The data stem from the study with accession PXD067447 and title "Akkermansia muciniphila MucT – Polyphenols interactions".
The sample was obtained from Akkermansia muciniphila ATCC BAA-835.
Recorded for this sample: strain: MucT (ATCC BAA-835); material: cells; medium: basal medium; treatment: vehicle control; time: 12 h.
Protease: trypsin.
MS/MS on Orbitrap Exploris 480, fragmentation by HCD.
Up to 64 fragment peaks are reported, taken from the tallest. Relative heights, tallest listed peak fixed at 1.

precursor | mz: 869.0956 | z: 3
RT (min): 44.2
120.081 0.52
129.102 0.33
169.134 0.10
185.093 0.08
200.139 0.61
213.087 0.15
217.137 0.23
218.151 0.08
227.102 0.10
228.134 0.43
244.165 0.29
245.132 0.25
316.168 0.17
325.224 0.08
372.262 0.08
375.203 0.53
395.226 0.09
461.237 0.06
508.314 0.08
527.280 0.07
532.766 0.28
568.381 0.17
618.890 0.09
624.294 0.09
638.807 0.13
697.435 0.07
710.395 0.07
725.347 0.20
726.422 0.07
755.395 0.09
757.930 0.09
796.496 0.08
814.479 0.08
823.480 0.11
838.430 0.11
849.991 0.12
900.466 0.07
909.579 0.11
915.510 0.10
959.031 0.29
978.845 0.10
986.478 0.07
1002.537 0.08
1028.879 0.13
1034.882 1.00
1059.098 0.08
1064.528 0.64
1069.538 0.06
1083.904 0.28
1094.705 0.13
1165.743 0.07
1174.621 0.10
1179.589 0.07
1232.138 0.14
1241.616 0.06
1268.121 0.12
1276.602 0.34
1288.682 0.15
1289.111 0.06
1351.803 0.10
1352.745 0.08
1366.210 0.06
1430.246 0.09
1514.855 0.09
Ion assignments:
m/z 120.081: immonium F
m/z 129.102: y1-H2O
m/z 200.139: y2-H2O
m/z 217.137: a2
m/z 218.151: y2
m/z 245.132: b2
m/z 316.168: b3
m/z 395.226: int(PSPI)
m/z 461.237: y4
m/z 508.314: int(PSPII)
m/z 532.766: y9(2+)
m/z 624.294: y5
m/z 638.807: y11(2+)
m/z 710.395: b7
m/z 725.347: y6
m/z 823.480: b8
m/z 838.430: y7
m/z 1064.528: y9
m/z 1276.602: y11
First choice: LMAPSPIIFACANPDPEITYQDAK - 90%
Molecular formula: C117H181N27O36S2 | Mass error: +1.8 ppm | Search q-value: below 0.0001 | Residues the ladder does not order: L1-M2, P4-I7, F9-N13, P14-D15, P16-E17, Q21-D22, A23-K24